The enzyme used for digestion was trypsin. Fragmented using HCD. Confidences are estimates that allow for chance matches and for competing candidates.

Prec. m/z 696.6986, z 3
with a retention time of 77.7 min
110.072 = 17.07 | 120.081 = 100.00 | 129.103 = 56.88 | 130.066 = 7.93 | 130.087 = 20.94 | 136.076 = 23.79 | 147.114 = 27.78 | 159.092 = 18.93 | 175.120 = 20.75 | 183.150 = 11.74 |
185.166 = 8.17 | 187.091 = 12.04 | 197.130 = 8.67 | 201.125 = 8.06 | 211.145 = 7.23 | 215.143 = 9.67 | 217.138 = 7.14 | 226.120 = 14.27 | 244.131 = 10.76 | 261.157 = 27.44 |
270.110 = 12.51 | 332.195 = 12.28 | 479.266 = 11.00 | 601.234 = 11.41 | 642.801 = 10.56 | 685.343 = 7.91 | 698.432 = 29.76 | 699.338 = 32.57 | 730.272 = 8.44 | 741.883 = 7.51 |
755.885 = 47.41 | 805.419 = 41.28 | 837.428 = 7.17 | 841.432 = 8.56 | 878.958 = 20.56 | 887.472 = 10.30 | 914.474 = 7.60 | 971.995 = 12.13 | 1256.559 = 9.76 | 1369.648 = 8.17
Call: M[Oxidation]LNED[Dehydrated]ELRDAVLLVFANK (prob. 0.40); or M[Oxidation]LNE[Dehydrated]DELRDAVLLVFANK (prob. 0.25); or M[Oxidation]LNEDELRD[Dehydrated]AVLLVFANK (prob. 0.10); or M[Oxidation]LNEDE[Dehydrated]LRDAVLLVFANK (prob. 0.10)
Assigned peaks (top candidate):
mz,ion
147.114,y1
261.157,y2
332.195,y3
479.266,y4
601.234,b5
730.272,b6
642.801,b11^2+
699.338,b12^2+
755.885,b13^2+
805.419,b14^2+
878.958,b15^2+
914.474,b16^2+
129.103,y1-H2O
130.087,y1-NH3
244.131,y2-NH3
197.130,b2-CH4SO
120.081,imm. F